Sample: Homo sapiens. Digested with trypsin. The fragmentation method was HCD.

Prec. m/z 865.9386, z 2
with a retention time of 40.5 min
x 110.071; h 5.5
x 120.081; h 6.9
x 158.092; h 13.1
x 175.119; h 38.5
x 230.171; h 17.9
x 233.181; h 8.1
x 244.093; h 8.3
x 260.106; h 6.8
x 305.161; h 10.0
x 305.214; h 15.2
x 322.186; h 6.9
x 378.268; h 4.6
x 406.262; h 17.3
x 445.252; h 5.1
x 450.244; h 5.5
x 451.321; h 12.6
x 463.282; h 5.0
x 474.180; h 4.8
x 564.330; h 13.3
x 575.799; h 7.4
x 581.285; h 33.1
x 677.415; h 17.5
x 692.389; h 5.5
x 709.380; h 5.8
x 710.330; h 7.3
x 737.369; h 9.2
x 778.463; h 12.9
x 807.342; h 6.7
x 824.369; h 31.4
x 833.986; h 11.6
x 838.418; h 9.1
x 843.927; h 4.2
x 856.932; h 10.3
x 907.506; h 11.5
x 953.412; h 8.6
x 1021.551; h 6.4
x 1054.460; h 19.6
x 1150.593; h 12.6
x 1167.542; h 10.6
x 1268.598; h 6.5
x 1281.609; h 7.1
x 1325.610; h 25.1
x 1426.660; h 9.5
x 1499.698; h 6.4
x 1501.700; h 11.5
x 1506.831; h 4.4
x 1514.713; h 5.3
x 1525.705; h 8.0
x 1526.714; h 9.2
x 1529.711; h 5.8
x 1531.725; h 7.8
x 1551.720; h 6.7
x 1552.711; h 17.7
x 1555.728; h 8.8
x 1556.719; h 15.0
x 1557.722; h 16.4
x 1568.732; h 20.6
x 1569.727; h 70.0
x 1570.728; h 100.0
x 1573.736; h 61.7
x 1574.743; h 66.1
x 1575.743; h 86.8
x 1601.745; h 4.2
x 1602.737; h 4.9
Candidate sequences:
1) [TMTpro]-TGTLTENEMQFR | 99%
Modified residues: a TMTpro tag on the N-terminus | Elemental formula: C67[13C]7H120N18[15N]2O25S | Calculated monoisotopic mass: 1729.8630 Da | Error: -0.2 ppm | Explained intensity: 35% | Backbone bonds with an ion: 11 of 11 | Protein: Phospholipid-transporting ATPase IF (ATP11B, Q9Y2G3) | Order not shown by the fragments: none
Ions assigned:
120.081 imm F
158.092 y1-NH3
175.119 y1
305.161 y2-NH3
305.214 intact tag
322.186 y2
378.268 a1
406.262 b1
450.244 y3
463.282 b2
474.180 internal TENE
564.330 b3
581.285 y4
677.415 b4
710.330 y5
778.463 b5
807.342 y6-NH3
824.369 y6
856.932 prec-H2O²⁺
907.506 b6
953.412 y7
1021.551 b7
1054.460 y8
1150.593 b8
1167.542 y9
1268.598 y10
1325.610 y11